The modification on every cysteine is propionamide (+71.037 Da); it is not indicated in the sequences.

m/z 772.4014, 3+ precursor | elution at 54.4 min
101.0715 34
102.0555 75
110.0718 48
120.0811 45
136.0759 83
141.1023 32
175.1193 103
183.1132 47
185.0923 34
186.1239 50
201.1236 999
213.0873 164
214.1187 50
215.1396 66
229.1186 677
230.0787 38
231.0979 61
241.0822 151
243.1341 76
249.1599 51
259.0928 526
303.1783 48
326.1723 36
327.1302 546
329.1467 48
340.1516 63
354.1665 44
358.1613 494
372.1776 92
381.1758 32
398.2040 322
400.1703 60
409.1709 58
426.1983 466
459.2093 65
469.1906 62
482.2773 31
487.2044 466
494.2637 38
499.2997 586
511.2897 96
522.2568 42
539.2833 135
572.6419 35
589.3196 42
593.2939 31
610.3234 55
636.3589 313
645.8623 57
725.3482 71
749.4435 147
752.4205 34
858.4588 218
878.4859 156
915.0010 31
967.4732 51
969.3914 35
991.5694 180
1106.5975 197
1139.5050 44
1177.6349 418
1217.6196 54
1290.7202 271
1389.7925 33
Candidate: DLEEIPDNVIADLEIHPVQR
Match probability: 0.99
Mods: none
Calculated monoisotopic mass: 2314.1805 Da
Precursor mass error: +0.8 ppm
Explained intensity: 87%
Bonds covered: 16 of 19
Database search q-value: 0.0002
Measured neutral mass: 2314.182 Da
Explained peaks:
| m/z | ion |
|---|---|
| 201.1236 | a2 |
| 229.1186 | b2 |
| 499.2997 | y4 |
| 327.1302 | internal-PDN |
| 259.0928 | internal-EE |
| 358.1613 | b3 |
| 426.1983 | internal-PDNV |
| 487.2044 | b4 |
| 1177.6349 | y10 |
| 636.3589 | y5 |
| 1290.7202 | y11 |
| 858.4588 | y15++ |
| 1106.5975 | y9 |
| 991.5694 | y8 |
| 213.0873 | internal-PD |
| 878.4859 | y7 |
| 241.0822 | internal-EE-H2O |
| 749.4435 | y6 |
| 539.2833 | internal-PDNVI |
| 175.1193 | y1 |
| 372.1776 | internal-LEE |
| 243.1341 | internal-LE |
| 102.0555 | E immonium |
| 215.1396 | internal-LE-CO |
| 459.2093 | a4 |
| 340.1516 | b3-H2O |
| 469.1906 | b4-H2O |
| 231.0979 | internal-EE-CO |
| 645.8623 | y11++ |
| 610.3234 | internal-PDNVIA |
| 214.1187 | internal-NV |
| 186.1239 | internal-NV-CO |
| 303.1783 | y2 |
| 110.0718 | H immonium |
| 329.1467 | internal-DNV |
| 354.1665 | internal-LEE-H2O |
| 589.3196 | y10++ |
| 230.0787 | internal-DN |
| 326.1723 | internal-IPD |
| 752.4205 | y13++ |
| 101.0715 | Q immonium |
| 185.0923 | internal-PD-CO |
| 1389.7925 | y12 |
| 482.2773 | y4-NH3 |
| 915.0010 | y16++ |

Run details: The proteins were cleaved with trypsin. Acquired on Q Exactive.